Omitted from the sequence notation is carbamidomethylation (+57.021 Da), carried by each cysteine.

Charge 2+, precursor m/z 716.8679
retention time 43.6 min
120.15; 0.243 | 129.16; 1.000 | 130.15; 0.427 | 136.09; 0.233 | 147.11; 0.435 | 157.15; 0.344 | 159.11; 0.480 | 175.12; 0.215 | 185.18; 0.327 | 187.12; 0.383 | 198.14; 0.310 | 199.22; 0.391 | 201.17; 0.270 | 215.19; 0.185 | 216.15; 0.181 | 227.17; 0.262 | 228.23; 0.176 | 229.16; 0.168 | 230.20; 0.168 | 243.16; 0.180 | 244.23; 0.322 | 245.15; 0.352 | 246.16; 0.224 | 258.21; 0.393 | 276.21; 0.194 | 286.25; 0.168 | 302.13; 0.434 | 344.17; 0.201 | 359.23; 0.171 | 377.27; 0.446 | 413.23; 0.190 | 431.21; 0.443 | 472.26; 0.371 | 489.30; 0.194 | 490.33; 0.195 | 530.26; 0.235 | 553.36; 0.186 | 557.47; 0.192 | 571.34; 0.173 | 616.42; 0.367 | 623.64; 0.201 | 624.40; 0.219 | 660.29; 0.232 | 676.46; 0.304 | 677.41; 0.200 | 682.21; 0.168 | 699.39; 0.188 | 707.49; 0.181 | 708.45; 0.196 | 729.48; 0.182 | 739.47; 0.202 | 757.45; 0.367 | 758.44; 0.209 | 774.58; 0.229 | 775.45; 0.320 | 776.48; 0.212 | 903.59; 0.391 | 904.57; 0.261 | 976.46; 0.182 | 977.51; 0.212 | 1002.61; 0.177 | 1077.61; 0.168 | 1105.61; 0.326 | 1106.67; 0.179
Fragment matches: {"y1 +K": 147.11, "y2 +E": 276.21, "y3 +T": 377.27, "y4 +I": 490.33, "y5 +W": 676.46, "y6 +V": 775.45, "y7 +K": 903.59, "y8 +V": 1002.61, "b2 +DA": 187.12, "b3 +D": 302.13, "b4 +E": 431.21, "b5 +V": 530.26, "b7 +KV": 757.45, "y1-H2O": 129.16, "y2-H2O": 258.21, "y3-H2O": 359.23, "b4-H2O": 413.23, "b7-H2O": 739.47, "a7": 729.48, "y7 isotope": 904.57}
Potential peptides:
#1 DADEVKVWITEK: 0.99
PTMs: none; Molecular formula: C64H101N15O22; Theoretical neutral mass: 1431.7246 Da; Precursor mass error: -2.3 ppm; Intensity explained: 39%; Backbone bonds with an ion: 10 of 11; Protein's organism: Exaiptasia diaphana; Measured neutral mass: 1431.721 Da

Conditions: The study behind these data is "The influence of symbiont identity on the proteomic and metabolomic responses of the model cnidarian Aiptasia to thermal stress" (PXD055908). Sample from Exaiptasia diaphana. The sample: material: host tissue fraction (symbionts removed). Enzymatic digestion was performed using trypsin. Mass spectrometer Orbitrap Fusion Lumos, fragmentation HCD. MS2 resolution: low (0.5 m/z tolerance).